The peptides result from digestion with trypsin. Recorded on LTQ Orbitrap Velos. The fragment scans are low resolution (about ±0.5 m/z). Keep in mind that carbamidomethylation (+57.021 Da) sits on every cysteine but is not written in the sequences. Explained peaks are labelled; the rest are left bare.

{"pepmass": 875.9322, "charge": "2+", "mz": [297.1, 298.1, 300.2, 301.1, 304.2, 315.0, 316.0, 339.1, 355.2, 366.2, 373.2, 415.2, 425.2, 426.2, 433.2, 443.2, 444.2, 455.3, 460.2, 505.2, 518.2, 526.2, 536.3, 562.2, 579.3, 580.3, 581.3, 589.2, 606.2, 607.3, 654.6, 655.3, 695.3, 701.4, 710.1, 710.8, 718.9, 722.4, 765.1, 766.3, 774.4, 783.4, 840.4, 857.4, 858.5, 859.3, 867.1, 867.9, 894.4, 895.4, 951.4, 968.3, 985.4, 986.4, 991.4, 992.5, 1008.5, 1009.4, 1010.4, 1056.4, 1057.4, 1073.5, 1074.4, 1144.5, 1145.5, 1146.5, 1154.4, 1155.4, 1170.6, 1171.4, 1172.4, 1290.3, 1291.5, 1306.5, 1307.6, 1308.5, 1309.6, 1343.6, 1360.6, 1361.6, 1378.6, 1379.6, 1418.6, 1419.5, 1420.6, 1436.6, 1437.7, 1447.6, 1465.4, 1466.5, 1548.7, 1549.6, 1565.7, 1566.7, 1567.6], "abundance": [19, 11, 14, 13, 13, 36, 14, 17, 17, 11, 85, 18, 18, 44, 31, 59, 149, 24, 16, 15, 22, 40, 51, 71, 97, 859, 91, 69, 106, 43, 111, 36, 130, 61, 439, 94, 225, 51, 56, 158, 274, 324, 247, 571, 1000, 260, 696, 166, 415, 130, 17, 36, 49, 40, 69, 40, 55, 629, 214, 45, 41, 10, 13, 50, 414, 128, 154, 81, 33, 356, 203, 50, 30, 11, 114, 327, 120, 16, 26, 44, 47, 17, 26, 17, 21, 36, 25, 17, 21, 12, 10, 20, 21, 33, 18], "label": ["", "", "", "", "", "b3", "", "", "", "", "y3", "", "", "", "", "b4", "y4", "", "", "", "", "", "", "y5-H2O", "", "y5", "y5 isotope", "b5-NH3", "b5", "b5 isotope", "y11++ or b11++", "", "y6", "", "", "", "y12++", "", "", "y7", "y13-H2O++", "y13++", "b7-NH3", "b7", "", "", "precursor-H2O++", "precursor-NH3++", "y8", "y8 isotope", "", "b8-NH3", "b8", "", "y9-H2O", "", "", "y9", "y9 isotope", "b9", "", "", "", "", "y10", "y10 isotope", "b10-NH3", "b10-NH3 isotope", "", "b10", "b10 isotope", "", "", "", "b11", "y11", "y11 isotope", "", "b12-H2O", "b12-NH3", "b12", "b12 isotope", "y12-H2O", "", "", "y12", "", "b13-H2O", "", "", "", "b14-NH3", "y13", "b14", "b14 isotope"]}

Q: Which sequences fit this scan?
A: NAEQYK[+8.0142]DQADK[+8.0142]ASTR[+10.0083] (0.99)

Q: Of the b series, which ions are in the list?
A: b3, b4, b5, b7, b8, b9, b10, b11, b12 and b14.

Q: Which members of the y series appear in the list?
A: y3, y4, y5, y6, y7, y8, y9, y10, y11, y12 and y13.

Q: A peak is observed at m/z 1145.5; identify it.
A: The m/z 1145.5 peak is y10, meaning the last 10 residues (KDQADKASTR), charge 1+.

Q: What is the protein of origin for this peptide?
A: Myosin-9 (MYH9, P35579), residues 1857 to 1871.